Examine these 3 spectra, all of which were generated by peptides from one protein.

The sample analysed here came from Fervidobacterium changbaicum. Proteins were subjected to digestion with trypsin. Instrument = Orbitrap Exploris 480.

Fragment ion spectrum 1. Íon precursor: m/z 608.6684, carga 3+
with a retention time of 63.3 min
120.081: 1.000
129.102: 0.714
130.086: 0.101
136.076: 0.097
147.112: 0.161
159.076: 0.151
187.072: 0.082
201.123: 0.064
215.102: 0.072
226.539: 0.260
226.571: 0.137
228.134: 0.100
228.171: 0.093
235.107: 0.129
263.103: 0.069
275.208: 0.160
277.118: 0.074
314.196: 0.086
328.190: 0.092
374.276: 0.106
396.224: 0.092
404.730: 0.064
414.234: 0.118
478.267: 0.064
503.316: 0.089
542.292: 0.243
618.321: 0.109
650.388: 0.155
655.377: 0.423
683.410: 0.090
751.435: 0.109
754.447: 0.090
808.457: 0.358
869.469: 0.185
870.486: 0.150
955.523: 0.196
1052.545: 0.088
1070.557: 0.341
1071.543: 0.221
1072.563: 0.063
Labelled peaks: 147.112 is y1 +K, 275.208 is y2 +K, 374.276 is y3 +V, 503.316 is y4 +E, 650.388 is y5 +F, 751.435 is y6 +T, 808.457 is y7 +G, 404.730 is y7^2, 955.523 is y8 +F, 478.267 is y8^2, 1070.557 is y9 +D, 187.072 is b2 +GE, 414.234 is b4 +KV, 542.292 is b5 +Q, 655.377 is b6 +L, 328.190 is b6^2, 754.447 is b7 +V, 869.469 is b8 +D, 129.102 is y1-H2O, 130.086 is y1-NH3, 1052.545 is y9-H2O, 396.224 is b4-H2O, 159.076 is a2, 215.102 is internal VD, 228.134 is internal VQ, 228.171 is internal KV, 235.107 is internal DF-CO, 263.103 is internal DF, 277.118 is internal FE, 120.081 is F immonium
Suggested sequence: GEKVQLVDFGTFEVKK
Estimated confidence: confident, 99%

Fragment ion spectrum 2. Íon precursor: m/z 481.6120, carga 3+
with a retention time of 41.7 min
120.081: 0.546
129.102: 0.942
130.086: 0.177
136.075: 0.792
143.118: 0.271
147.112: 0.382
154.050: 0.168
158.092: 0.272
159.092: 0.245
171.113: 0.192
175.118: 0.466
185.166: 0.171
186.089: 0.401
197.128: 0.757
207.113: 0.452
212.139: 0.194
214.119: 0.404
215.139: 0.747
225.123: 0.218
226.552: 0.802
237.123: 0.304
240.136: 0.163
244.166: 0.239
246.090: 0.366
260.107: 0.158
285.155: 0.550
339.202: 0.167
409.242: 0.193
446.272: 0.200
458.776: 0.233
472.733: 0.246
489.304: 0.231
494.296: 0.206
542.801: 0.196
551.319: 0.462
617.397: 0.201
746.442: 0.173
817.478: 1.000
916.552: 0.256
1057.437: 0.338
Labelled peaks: 147.112 is y1 +K, 489.304 is y4 +TQL, 617.397 is y5 +K, 746.442 is y6 +E, 817.478 is y7 +A, 409.242 is y7^2, 916.552 is y8 +V, 458.776 is y8^2, 494.296 is y9^2 +A, 551.319 is y10^2 +N, 129.102 is y1-H2O, 130.086 is y1-NH3, 542.801 is y10-NH3^2, 225.123 is b2-H2O, 215.139 is a2, 285.155 is internal VNA
Suggested sequence: ELVNAVAEKTQLK
Estimated confidence: confident, 99%

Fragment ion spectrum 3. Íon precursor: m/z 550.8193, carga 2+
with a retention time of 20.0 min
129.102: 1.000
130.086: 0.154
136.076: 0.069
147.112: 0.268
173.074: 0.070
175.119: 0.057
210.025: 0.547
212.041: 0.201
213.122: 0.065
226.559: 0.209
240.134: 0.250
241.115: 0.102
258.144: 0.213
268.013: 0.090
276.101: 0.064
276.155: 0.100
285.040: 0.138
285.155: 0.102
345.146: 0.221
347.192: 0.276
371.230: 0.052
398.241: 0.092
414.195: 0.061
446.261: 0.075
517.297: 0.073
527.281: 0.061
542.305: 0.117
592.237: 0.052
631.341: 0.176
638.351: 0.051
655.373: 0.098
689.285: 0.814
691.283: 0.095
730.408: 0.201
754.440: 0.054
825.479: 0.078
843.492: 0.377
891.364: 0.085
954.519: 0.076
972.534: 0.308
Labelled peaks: 147.112 is y1 +K, 276.155 is y2 +E, 347.192 is y3 +A, 446.261 is y4 +V, 517.297 is y5 +A, 631.341 is y6 +N, 730.408 is y7 +V, 843.492 is y8 +L, 972.534 is y9 +E, 258.144 is b2 +KE, 371.230 is b3 +L, 655.373 is b6 +VNA, 754.440 is b7 +V, 825.479 is b8 +A, 954.519 is b9 +E, 129.102 is y1-H2O, 130.086 is y1-NH3, 240.134 is b2-H2O, 241.115 is b2-NH3, 638.351 is b6-NH3, 542.305 is parent-NH3^2, 285.155 is internal VNA, 398.241 is internal LVNA
Suggested sequence: KELVNAVAEK
Estimated confidence: confident, 99%

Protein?
HU family DNA-binding protein (CBS1_08035, A0ABX5QTF4).

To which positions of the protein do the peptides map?
KELVNAVAEK (4-13), ELVNAVAEKTQLK (5-17), GEKVQLVDFGTFEVKK (39-54).

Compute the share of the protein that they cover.
30 of its 91 residues (33%).